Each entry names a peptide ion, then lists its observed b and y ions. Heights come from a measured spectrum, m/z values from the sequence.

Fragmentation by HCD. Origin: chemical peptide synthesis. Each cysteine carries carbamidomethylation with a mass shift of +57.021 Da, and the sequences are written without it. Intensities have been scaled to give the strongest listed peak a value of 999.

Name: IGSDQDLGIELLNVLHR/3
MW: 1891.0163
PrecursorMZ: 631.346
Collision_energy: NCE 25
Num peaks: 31
171.113 180 b2
175.119 40 y1
258.145 40 b3
312.178 70 y2
319.690 20 y5++
373.172 60 b4
376.232 40 y6++
425.262 100 y3
432.774 30 y7++
497.296 30 y8++
501.230 20 b5
524.330 50 y4
582.348 100 y10++
616.257 40 b6
638.373 200 y5
638.890 110 y11++
696.404 150 y12++
729.341 20 b7
751.457 80 y6
760.433 180 y13++
786.363 50 b8
817.947 160 y14++
859.460 10 b16++
861.463 420 y15++
864.541 50 y7
889.973 999 y16++
899.447 30 b9
993.584 60 y8
1028.490 80 b10
1141.573 40 b11
1163.690 40 y10

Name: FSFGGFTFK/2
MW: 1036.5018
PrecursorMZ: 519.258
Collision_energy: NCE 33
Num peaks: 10
147.113 100 y1
235.108 350 b2
294.181 210 y2
395.229 230 y3
402.208 70 y7++
542.297 60 y4
599.319 200 y5
656.340 899 y6
803.409 999 y7
890.441 759 y8

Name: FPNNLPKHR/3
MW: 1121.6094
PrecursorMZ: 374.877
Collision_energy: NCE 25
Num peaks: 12
175.119 70 y1
245.128 10 b2
269.166 30 y4++
312.178 50 y2
382.730 20 y6++
439.751 260 y7++
473.214 20 b4
488.278 999 y8++
537.326 260 y4
650.410 30 y5
764.453 50 y6
878.495 20 y7

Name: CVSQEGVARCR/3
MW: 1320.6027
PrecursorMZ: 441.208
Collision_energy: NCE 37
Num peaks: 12
175.119 150 y1
260.106 40 b2
281.648 20 y4++
335.150 60 y2
359.693 240 y6++
424.214 100 y7++
488.243 110 y8++
531.759 999 y9++
562.288 30 y4
581.293 160 y10++
718.378 30 y6
847.420 30 y7

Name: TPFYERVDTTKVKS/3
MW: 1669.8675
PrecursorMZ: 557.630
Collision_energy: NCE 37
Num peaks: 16
106.050 100 y1
199.108 370 b2
234.145 999 y2
333.213 180 y3
346.176 90 b3
447.229 30 b7++
461.308 60 y4
504.743 30 b8++
517.304 60 y9++
581.825 130 y10++
663.357 669 y11++
719.372 70 b12++
736.891 869 y12++
785.417 140 y13++
1008.479 50 b8
1109.526 160 b9

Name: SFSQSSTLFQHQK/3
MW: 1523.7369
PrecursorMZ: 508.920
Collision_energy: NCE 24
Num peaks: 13
235.108 150 b2
275.171 10 y2
322.140 20 b3
412.230 20 y3
494.764 10 y8++
538.280 90 y9++
540.289 20 y4
602.309 60 y10++
645.826 999 y11++
687.357 40 y5
719.360 30 y12++
800.441 10 y6
1075.553 30 y9

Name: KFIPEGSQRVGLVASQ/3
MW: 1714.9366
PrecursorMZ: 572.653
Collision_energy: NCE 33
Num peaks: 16
147.076 999 y1
234.108 689 y2
276.171 120 b2
305.146 70 y3
389.255 430 b3
404.214 20 y4
522.285 20 b9++
571.819 10 b10++
600.330 90 b11++
615.350 10 b5
656.872 280 b12++
664.352 10 y13++
672.372 20 b6
706.406 240 b13++
741.925 180 b14++
785.441 60 b15++

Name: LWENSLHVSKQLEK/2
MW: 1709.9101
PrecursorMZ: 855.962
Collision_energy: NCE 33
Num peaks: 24
147.113 330 y1
276.155 370 y2
300.171 999 b2
389.239 300 y3
517.298 200 y4
630.288 130 b5
641.859 200 y11++
645.393 260 y5
661.846 120 b11++
706.381 380 y12++
718.388 190 b12++
732.425 649 y6
782.910 100 b13++
799.420 509 y13++
831.493 629 y7
880.431 300 b7
968.552 829 y8
979.500 340 b8
1066.532 170 b9
1081.636 230 y9
1168.668 300 y10
1282.711 240 y11
1411.754 410 y12
1435.769 130 b12

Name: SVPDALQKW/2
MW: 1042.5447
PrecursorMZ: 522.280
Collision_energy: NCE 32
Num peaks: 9
187.108 120 b2
205.097 90 y1
333.192 90 y2
429.229 999 y7++
461.251 50 y3
574.335 40 y4
645.372 110 y5
760.399 110 y6
857.452 240 y7

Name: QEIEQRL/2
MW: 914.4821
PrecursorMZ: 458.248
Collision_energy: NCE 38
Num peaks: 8
132.102 160 y1
258.108 100 b2
288.203 100 y2
392.701 410 b6++
416.262 619 y3
545.304 999 y4
658.388 480 y5
787.431 100 y6

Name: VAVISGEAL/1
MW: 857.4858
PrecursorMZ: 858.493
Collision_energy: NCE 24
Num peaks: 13
171.113 20 b2
203.139 20 y2
270.181 310 b3
332.182 10 y3
383.265 270 b4
389.203 20 y4
470.297 240 b5
476.235 420 y5
527.319 150 b6
589.319 380 y6
656.361 809 b7
688.388 130 y7
727.398 999 b8

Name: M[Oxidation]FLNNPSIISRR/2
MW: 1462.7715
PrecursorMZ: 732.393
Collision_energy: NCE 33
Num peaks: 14
175.119 999 y1
295.111 579 b2
408.195 456 b3
414.756 333 y7++
471.778 210 y8++
522.238 62 b4
528.799 259 y9++
531.336 99 y4
585.341 395 y10++
636.281 74 b5
658.875 321 y11++
828.505 518 y7
1056.591 210 y9
1169.675 62 y10

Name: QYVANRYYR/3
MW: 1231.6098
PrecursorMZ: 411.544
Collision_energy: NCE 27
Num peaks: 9
175.119 50 y1
329.177 20 y4++
338.182 20 y2
386.198 140 y5++
421.717 999 y6++
471.251 749 y7++
501.246 40 y3
529.756 20 b8++
552.783 140 y8++

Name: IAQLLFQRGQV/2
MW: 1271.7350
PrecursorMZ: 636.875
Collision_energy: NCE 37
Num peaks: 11
118.086 200 y1
185.128 270 b2
313.187 879 b3
426.271 130 b4
459.267 200 y4
587.326 280 y5
734.394 999 y6
847.478 979 y7
960.562 649 y8
1088.621 210 y9
1159.658 210 y10